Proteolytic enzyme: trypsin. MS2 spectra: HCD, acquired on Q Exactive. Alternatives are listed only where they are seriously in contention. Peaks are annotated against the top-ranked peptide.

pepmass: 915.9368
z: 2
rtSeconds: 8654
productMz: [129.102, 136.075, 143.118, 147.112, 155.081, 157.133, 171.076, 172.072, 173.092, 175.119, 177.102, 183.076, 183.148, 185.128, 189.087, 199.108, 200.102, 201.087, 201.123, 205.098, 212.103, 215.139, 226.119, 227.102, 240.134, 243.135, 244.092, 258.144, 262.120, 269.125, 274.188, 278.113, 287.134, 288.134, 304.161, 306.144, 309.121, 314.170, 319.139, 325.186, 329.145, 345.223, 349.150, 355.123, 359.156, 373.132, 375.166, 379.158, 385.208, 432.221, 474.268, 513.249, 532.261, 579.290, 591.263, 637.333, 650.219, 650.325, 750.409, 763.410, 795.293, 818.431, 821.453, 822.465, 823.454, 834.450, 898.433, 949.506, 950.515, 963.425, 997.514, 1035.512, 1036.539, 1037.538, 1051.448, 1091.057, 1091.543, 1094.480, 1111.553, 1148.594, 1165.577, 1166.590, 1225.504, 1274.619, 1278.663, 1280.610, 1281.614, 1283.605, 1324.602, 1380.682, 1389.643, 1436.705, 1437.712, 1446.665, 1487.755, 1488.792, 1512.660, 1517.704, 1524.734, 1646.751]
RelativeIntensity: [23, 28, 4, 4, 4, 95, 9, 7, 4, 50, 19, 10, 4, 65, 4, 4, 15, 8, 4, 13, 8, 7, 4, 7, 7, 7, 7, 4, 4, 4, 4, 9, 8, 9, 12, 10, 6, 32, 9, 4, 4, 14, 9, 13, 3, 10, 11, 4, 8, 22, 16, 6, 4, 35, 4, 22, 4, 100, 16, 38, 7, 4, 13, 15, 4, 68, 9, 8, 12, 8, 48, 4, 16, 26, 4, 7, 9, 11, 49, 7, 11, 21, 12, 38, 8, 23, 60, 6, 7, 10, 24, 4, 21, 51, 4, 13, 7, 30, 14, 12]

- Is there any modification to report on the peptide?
  No, none to report.

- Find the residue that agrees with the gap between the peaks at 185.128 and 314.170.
  The gap amounts to 129.042; the matching residue is glutamate (E) at residue mass 129.043.

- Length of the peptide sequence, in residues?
  16 residues.

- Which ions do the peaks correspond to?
  y1 +R = 175.12 | y2 +E = 304.16 | y3 +Q = 432.22 | y4 +F = 579.29 | y5 +A = 650.33 | y6 +I = 763.41 | y7 +A = 834.45 | y8 +Y = 997.51 | y9 +N = 1111.55 | y10 +Y = 1274.62 | y11 +D = 1389.64 | y12 +G = 1446.67 | y13 +A = 1517.70 | y14 +E = 1646.75 | b2 +AI = 185.13 | b3 +E = 314.17 | b4 +A = 385.21 | y2-NH3 = 287.13 | a2 = 157.13 | internal EA-CO = 173.09 | internal EA-H2O = 183.08 | internal EA = 201.09 | internal IE-CO = 215.14 | internal IE = 243.14 | internal AGD = 244.09 | internal YN = 278.11 | internal NYA = 349.15 | internal EAGD = 373.13 | imm. Y = 136.08

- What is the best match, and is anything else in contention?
  AIEAGDYNYAIAFQER - 99%
Probable co-eluting peptide: GFTSGVDESQALYEAVR (2+), giving b2 = 205.10 | y2 = 274.19 | b3 = 306.14 | y3 = 345.22 | y4 = 474.27 | y5 = 637.33 | y6 = 750.41 | y7 = 821.45 | y8 = 949.51 | y9 = 1036.54 | y11 = 1280.61 | y13 = 1436.71